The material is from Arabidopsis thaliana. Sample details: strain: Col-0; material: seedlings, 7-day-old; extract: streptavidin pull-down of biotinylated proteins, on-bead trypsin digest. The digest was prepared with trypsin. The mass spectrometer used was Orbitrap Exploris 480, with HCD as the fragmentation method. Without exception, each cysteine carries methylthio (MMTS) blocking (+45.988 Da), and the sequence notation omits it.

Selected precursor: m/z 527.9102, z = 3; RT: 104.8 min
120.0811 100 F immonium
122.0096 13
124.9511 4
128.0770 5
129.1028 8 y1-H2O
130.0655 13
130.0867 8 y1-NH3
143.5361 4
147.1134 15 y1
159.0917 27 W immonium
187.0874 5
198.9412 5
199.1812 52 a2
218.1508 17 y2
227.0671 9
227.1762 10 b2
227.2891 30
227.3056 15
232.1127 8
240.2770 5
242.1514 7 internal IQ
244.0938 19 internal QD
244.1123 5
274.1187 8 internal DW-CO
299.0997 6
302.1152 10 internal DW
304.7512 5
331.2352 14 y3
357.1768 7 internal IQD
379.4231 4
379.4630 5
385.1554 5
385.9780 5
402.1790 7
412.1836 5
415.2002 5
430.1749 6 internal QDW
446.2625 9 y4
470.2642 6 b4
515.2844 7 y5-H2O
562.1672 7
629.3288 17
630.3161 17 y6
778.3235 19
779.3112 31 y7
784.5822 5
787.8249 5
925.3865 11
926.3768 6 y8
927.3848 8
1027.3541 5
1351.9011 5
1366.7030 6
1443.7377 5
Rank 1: LIQDWFCN[Ammonia-loss]SDIAK (prob. 40%); or something unlisted (prob. 60%)
Observed mass: 1580.709 Da